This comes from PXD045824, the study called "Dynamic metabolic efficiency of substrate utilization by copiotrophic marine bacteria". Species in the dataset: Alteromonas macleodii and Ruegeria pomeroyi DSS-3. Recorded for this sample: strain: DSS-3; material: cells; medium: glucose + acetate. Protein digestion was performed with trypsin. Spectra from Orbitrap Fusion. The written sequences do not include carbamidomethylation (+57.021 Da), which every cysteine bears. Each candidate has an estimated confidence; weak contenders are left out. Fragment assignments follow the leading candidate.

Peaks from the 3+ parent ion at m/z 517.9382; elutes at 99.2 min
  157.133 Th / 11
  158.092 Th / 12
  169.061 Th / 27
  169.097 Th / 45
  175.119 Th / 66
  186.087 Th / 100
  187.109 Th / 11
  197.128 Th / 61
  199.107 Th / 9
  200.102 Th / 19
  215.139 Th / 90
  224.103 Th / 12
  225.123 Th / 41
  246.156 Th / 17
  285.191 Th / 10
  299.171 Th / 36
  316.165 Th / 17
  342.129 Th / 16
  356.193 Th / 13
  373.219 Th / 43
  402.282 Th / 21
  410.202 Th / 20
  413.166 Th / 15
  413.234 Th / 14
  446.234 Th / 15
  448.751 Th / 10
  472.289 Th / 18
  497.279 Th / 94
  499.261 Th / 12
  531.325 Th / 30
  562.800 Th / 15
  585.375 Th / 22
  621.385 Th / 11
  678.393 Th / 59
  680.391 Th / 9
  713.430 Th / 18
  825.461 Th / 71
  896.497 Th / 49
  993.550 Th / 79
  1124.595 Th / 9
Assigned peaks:
y1	175.119
y3	402.282
y4	531.325
y5	678.393
y6	825.461
y6(2+)	413.234
y7	896.497
y7(2+)	448.751
y8	993.550
y8(2+)	497.279
y9	1124.595
y9(2+)	562.800
y1-17	158.092
b2-18	225.123
b4-18	410.202
a2	215.139
int. PA	169.097
int. GQ	186.087
int. LGQ	299.171
int. PAF	316.165
Top hit: ELGQMPAFFEVKR (99%)
Mods: none; Molecular formula: C71H110N18O19S; Calculated monoisotopic mass: 1550.7915 Da; Mass error: +0.8 ppm; Matched intensity: 70%; Backbone bonds with an ion: 8 of 12; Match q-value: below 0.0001; Species: Ruegeria pomeroyi; Residues the ladder does not order: E1-Q4, V11-K12
Another precursor seems to contribute: AAGLPEDAIQLVPTR (3+), giving b3 200.102, y3 373.219, y4 472.289, y5 585.375, y6 713.430